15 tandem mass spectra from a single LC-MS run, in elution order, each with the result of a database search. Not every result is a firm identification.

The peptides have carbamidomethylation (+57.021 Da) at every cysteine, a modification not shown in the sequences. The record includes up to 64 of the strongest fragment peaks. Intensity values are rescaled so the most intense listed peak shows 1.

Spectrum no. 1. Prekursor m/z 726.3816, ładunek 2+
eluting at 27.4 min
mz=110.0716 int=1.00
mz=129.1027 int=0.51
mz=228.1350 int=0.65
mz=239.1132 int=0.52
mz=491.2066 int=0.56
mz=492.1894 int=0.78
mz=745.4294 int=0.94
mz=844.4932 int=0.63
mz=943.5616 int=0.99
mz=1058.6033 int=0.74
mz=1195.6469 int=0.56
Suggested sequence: QQHDVVIIDTAGR (good)
Protein match: Signal recognition particle protein (ffh, A0AAD3ZZP9); Location: 186-198
Annotated peaks: 745.4294: y7, 844.4932: y8, 943.5616: y9, 1058.6033: y10, 1195.6469: y11, 239.1132: b2-H2O, 491.2066: b4-H2O, 492.1894: b4-NH3, 110.0716: imm. H

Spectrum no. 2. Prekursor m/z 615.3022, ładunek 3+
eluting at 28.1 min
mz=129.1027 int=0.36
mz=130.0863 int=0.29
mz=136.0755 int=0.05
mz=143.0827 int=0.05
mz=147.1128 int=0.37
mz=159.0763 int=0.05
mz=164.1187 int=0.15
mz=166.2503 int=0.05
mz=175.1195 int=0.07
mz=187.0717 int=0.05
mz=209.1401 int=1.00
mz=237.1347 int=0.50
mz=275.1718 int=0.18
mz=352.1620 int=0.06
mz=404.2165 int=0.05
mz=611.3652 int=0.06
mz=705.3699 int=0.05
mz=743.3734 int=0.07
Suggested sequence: HVDFGEGRVDAVTGEGAK (good)
Annotated peaks: 147.1128: y1, 275.1718: y3, 404.2165: y4, 237.1347: b2, 352.1620: b3, 129.1027: y1-H2O, 130.0863: y1-NH3, 209.1401: a2, 159.0763: int TG, 187.0717: int GE

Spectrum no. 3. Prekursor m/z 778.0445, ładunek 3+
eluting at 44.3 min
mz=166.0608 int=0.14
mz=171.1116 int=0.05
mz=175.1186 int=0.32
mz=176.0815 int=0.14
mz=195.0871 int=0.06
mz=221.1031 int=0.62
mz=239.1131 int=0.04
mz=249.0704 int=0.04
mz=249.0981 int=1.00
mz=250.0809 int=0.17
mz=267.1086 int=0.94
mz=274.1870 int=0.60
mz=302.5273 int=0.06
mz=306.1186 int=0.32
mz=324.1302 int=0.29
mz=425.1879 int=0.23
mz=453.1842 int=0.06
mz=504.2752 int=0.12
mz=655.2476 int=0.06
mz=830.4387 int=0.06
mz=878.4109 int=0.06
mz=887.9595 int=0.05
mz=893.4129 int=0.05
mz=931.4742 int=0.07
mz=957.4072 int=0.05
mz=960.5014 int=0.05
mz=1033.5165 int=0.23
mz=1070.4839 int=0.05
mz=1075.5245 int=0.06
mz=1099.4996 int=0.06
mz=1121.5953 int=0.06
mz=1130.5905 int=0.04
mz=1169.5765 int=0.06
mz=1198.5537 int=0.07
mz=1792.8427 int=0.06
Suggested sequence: EHGFSDAQLAELRGTSETEVR (good)
Annotated peaks: 175.1186: y1, 274.1870: y2, 504.2752: y4, 878.4109: y8, 830.4387: y15++, 887.9595: y16++, 931.4742: y17++, 1033.5165: y19++, 267.1086: b2, 324.1302: b3, 1130.5905: y10-NH3, 249.0981: b2-H2O, 306.1186: b3-H2O, 453.1842: b4-H2O, 655.2476: b6-H2O, 1070.4839: b20-H2O++, 239.1131: a2, 195.0871: int HG

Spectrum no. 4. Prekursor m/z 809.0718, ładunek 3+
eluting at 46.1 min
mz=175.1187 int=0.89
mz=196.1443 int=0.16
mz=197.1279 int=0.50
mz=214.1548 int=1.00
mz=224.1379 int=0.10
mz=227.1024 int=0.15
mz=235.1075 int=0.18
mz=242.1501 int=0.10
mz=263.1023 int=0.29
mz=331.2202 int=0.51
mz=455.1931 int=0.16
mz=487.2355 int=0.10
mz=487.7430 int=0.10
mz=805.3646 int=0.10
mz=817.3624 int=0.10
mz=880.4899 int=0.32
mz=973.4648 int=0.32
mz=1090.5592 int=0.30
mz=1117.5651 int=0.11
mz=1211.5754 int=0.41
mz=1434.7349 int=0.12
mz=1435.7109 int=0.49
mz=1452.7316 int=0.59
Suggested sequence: QISEDLGVRPEIDPEAETDRR (tentative)
Annotated peaks: 175.1187: y1, 331.2202: y2, 973.4648: y8, 487.2355: y8++, 242.1501: b2, 1452.7316: b13, 224.1379: b2-H2O, 1434.7349: b13-H2O, 1435.7109: b13-NH3, 214.1548: a2, 227.1024: int PE

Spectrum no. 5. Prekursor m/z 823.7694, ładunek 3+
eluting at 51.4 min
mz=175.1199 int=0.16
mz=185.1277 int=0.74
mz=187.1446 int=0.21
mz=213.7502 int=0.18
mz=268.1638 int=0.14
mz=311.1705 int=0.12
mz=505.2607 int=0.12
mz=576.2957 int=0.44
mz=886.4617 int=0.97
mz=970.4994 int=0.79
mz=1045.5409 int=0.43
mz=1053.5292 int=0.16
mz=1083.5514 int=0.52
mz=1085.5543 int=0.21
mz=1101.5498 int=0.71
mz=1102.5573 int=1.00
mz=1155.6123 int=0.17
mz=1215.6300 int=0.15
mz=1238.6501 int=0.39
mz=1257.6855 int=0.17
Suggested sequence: AIVDGRETQIATLGGTPNVAEQTK (good)
Annotated peaks: 505.2607: y4, 576.2957: y5, 886.4617: y8, 1101.5498: y11, 185.1277: b2, 970.4994: b9, 1102.5573: b22-H2O++, 311.1705: int PNV

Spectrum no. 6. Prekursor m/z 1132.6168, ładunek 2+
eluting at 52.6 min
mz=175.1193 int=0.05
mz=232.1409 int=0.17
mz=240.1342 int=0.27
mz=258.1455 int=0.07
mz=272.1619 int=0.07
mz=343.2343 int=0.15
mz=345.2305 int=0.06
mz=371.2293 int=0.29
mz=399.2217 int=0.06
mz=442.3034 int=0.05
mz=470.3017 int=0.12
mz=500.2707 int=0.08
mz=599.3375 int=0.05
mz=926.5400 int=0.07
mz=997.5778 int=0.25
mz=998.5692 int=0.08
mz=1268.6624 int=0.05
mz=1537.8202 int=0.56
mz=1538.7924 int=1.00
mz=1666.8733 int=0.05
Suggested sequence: VTGLVEKPAQEDAPSNLAVIGR (good)
Annotated peaks: 175.1193: y1, 232.1409: y2, 345.2305: y3, 926.5400: y9, 997.5778: y10, 1537.8202: y15, 258.1455: b3, 371.2293: b4, 470.3017: b5, 599.3375: b6, 240.1342: b3-H2O, 343.2343: a4, 442.3034: a5, 272.1619: int TGL, 399.2217: int GLVE

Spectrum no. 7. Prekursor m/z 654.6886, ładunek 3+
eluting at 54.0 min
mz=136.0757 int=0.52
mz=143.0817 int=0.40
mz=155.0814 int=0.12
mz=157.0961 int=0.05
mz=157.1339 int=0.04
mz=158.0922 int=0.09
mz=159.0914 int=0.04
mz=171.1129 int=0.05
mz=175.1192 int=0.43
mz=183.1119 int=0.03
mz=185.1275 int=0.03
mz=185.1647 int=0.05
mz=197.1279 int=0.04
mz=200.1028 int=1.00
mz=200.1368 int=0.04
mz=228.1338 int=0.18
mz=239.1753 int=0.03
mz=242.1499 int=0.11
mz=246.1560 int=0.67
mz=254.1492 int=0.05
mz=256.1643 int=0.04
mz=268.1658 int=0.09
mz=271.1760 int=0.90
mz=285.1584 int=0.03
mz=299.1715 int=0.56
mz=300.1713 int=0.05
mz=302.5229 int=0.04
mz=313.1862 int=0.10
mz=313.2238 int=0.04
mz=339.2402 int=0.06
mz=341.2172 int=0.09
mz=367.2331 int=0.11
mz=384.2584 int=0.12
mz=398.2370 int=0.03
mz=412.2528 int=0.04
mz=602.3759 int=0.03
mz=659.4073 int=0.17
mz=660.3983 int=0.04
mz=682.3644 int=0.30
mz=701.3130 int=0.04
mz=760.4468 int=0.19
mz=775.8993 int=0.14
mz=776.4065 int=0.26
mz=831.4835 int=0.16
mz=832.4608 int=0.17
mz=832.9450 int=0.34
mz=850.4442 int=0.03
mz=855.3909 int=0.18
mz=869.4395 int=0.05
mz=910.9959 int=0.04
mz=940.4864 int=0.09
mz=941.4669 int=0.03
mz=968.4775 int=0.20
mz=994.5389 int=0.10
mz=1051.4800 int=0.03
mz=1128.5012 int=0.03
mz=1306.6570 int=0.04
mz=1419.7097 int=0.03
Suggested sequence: AAGVLGAIGAIDRDHVAEAR (good)
Annotated peaks: 175.1192: y1, 246.1560: y2, 682.3644: y6, 775.8993: y15++, 143.0817: b2, 200.1028: b3, 299.1715: b4, 412.2528: b5, 158.0922: y1-NH3, 850.4442: b18-NH3++, 271.1760: a4, 384.2584: a5, 157.0961: int GV, 157.1339: int AI-CO, 171.1129: int LG, 185.1275: int AI, 228.1338: int AGV, 242.1499: int LGA, 313.1862: int AIGA, 341.2172: int AGVL, 776.4065: y15++ iso1
Another precursor seems to contribute: DSNERVPGIYATGWIKR/3 at m/z 654.68, with 602.3759: y4, 760.4468: y6, 831.4835: y7, 855.3909: b8, 968.4775: b9

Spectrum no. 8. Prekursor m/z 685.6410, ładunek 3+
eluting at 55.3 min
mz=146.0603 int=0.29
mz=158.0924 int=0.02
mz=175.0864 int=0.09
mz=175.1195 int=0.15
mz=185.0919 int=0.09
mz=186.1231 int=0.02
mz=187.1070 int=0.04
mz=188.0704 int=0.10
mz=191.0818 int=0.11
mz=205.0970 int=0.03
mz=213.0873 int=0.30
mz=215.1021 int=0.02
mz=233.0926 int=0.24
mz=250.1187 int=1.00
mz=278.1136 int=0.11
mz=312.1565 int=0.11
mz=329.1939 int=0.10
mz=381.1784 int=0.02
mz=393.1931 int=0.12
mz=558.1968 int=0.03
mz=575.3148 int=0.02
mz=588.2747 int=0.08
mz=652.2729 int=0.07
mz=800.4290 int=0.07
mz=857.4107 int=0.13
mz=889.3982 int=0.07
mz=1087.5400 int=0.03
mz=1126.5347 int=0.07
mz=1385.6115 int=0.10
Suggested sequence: NYPDVSEVLDRDGSDAM(+15.99)R (tentative)
Annotated peaks: 175.1195: y1, 393.1931: y3, 652.2729: y6, 889.3982: y16++, 278.1136: b2, 158.0924: y1-NH3, 329.1939: y3-CH4SO, 588.2747: y6-CH4SO, 857.4107: y16-CH4SO++, 250.1187: a2, 185.0919: int PD-CO, 187.1070: int VS, 213.0873: int PD, 215.1021: int DV, 312.1565: int PDV

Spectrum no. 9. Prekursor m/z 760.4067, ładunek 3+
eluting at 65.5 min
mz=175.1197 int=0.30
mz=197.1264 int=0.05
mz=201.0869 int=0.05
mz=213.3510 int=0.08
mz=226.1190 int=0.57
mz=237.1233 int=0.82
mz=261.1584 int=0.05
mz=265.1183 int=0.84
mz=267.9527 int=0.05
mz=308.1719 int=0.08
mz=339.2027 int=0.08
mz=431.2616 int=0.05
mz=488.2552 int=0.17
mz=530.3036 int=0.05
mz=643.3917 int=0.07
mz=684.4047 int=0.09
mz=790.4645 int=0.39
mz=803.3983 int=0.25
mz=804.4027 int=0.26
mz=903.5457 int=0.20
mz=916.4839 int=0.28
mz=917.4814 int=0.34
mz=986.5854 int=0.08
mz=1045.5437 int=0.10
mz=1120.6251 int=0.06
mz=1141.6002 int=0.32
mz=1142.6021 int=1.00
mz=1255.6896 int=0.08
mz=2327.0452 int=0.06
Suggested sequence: KLTGGLNQTNTTM(+15.99)IFINQLR (good)
Protein match: Recombinase RecA (recA, A0ACD4B200); Location: 178-197
Annotated peaks: 175.1197: y1, 530.3036: y4, 643.3917: y5, 790.4645: y6, 903.5457: y7, 684.4047: b7, 986.5854: y8-CH4SO

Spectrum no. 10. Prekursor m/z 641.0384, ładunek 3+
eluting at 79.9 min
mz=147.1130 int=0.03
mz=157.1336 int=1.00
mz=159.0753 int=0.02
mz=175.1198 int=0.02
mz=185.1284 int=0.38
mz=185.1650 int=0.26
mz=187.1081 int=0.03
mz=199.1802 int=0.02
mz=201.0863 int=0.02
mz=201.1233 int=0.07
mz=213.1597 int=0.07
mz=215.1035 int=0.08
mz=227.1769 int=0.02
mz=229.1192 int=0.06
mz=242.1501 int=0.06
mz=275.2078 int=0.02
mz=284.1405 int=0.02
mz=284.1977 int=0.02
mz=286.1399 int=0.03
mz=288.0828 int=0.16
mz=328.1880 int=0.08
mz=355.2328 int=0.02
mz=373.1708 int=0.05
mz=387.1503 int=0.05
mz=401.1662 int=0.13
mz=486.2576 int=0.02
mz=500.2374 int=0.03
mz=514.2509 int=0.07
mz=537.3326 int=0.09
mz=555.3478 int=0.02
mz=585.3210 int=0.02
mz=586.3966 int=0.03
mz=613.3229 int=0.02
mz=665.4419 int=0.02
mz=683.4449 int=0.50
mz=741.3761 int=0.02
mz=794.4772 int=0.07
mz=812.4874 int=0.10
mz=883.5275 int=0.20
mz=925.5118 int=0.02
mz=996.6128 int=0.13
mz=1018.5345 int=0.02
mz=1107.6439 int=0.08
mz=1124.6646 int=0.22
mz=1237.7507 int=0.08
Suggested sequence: AIVDGDLIQLAEPPTLKK (firm)
Annotated peaks: 147.1130: y1, 275.2078: y2, 586.3966: y5, 683.4449: y6, 812.4874: y7, 883.5275: y8, 996.6128: y9, 1124.6646: y10, 1237.7507: y11, 185.1284: b2, 284.1977: b3, 665.4419: y6-H2O, 794.4772: y7-H2O, 1107.6439: y10-NH3, 157.1336: a2, 185.1650: int IV-CO, 187.1081: int VD-CO, 199.1802: int LI-CO, 201.0863: int AE, 201.1233: int DL-CO, 213.1597: int IV, 215.1035: int VD, 227.1769: int LI, 229.1192: int DL, 242.1501: int IQ, 286.1399: int GDL, 288.0828: int DGD, 328.1880: int IVD, 355.2328: int LIQ, 387.1503: int VDGD, 401.1662: int DGDL

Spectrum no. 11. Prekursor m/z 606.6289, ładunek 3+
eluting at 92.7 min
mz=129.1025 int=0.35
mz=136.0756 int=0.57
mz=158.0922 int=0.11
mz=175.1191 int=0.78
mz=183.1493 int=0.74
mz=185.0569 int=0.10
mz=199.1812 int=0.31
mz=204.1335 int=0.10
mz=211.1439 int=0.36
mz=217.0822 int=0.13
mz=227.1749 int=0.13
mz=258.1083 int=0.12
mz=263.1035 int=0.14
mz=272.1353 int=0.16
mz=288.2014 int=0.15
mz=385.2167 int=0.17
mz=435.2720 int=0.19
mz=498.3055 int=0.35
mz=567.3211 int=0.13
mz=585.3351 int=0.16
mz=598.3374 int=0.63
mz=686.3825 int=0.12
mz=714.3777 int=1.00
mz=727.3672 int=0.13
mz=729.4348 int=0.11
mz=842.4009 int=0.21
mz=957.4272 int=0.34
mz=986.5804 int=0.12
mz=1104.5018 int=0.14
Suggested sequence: RDLISEFDDEYFLR (firm)
Annotated peaks: 175.1191: y1, 288.2014: y2, 435.2720: y3, 598.3374: y4, 727.3672: y5, 842.4009: y6, 957.4272: y7, 1104.5018: y8, 272.1353: b2, 385.2167: b3, 498.3055: b4, 585.3351: b5, 714.3777: b6, 158.0922: y1-NH3, 567.3211: b5-H2O, 686.3825: a6, 199.1812: int LI-CO, 217.0822: int SE, 227.1749: int LI, 263.1035: int FD, 136.0756: imm. Y

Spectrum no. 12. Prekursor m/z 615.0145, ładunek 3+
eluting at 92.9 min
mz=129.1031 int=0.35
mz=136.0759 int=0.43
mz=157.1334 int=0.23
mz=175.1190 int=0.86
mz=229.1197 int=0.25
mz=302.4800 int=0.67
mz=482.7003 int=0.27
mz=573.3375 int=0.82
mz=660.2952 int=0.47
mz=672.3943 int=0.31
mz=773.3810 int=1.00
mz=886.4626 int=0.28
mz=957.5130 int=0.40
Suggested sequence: TRSDAELLALTVAVVER (good)
Annotated peaks: 175.1190: y1, 573.3375: y5, 672.3943: y6, 660.2952: b6, 773.3810: b7, 886.4626: b8, 957.5130: b9, 229.1197: int VE

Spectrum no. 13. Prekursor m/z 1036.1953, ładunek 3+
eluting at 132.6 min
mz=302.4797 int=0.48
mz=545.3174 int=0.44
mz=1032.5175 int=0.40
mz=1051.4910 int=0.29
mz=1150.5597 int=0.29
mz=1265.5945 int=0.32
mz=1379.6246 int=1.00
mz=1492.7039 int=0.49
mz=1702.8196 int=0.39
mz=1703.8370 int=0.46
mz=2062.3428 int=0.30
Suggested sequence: TPGHNPLMLALTGTPLINDVEDFDAIWR (good)
Annotated peaks: 545.3174: y4, 1051.4910: y8, 1150.5597: y9, 1265.5945: y10, 1379.6246: y11, 1492.7039: y12, 1702.8196: y14, 1032.5175: b10, 1703.8370: y14 iso1

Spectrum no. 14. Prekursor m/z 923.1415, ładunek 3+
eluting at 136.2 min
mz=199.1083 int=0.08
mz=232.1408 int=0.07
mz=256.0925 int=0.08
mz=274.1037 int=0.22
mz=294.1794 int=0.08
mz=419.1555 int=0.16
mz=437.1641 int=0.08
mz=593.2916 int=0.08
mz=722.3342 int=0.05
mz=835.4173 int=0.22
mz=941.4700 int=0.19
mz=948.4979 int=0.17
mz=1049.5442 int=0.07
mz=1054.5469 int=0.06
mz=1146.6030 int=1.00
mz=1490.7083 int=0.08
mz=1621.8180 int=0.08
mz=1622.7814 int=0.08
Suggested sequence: DGTYIGSLDRSEITIPTIIEMMVGR (good)
Protein match: Sugar ABC transporter ATP-binding protein (NMQ05_16050, A0ACD4B5C2); Location: 216-240
Annotated peaks: 232.1408: y2, 593.2916: y5, 722.3342: y6, 835.4173: y7, 948.4979: y8, 1049.5442: y9, 1146.6030: y10, 274.1037: b3, 437.1641: b4, 1621.8180: b15, 256.0925: b3-H2O, 419.1555: b4-H2O, 1490.7083: b14-H2O, 199.1083: int PT

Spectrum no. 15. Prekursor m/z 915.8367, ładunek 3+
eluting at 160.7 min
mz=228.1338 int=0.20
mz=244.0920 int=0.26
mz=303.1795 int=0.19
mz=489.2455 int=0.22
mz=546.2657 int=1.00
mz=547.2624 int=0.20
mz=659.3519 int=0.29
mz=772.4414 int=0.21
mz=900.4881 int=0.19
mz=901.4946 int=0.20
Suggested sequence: ALNPAQQVVQIVNEELVQILGGEQR (good)
Protein match: Signal recognition particle protein (ffh, A0AAD3ZZP9); Location: 69-93
Annotated peaks: 303.1795: y2, 489.2455: y4, 546.2657: y5, 659.3519: y6, 772.4414: y7, 900.4881: y8, 228.1338: int LN, 901.4946: y8 iso1

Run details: Origin (species): Microbacterium sp. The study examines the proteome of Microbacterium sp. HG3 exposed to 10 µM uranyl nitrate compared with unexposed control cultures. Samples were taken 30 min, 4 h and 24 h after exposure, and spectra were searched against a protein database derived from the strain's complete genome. Experimental condition: strain: HG3. The peptides come from proteins digested with trypsin. Note that the instrument was Q Exactive HF.